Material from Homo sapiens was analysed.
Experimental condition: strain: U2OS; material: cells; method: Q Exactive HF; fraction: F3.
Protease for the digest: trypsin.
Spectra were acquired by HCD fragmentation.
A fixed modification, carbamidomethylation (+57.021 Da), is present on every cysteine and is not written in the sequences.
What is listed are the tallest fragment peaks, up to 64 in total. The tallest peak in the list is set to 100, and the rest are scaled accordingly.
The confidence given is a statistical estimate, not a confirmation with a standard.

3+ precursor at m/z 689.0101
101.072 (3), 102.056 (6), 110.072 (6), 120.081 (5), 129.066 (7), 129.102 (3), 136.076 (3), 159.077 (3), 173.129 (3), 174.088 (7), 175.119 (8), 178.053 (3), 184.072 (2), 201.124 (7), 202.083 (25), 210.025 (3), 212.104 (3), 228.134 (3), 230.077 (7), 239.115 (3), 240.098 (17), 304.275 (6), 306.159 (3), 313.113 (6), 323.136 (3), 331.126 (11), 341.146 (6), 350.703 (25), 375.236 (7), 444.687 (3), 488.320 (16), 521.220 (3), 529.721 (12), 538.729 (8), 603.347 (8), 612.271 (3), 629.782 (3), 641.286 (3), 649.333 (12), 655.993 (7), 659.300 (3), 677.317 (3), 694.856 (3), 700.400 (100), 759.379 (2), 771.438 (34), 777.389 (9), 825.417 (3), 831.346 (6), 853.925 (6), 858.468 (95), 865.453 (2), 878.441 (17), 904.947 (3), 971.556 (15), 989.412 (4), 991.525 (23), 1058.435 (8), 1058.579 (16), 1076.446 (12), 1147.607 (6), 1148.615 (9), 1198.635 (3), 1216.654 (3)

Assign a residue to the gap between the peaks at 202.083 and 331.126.
It works out to 129.043, which fits glutamate (E) (residue mass 129.043).

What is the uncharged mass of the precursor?
A neutral mass of 2064.008 Da follows from (m/z − 1.00728) × 3.

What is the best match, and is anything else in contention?
1) NSESGTATTGTSLSAPDITVR [high, 99%]

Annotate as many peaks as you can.
102.056 imm. E, 159.077 int(GT), 173.129 int(SL-CO), 174.088 a2, 175.119 y1, 184.072 b2-H2O, 201.124 int(SL), 202.083 b2, 313.113 b3-H2O, 331.126 b3, 350.703 y6²⁺, 375.236 y3, 488.320 y4, 603.347 y5, 700.400 y6, 771.438 y7, 831.346 b9-H2O, 858.468 y8, 971.556 y9, 989.412 b11-H2O, 1058.579 y10, 1076.446 b12-H2O, 1198.635 y12-H2O, 1216.654 y12

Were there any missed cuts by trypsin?
The peptide contains none.

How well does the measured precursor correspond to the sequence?
The deviation from the calculated m/z of 689.0063 is +5.5 ppm.

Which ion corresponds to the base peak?
Identity of m/z 700.400: y6 - the last 6 residues (PDITVR), charge 1+.

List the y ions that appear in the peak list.
y1, y3, y4, y5, y6, y7, y8, y9, y10 and y12.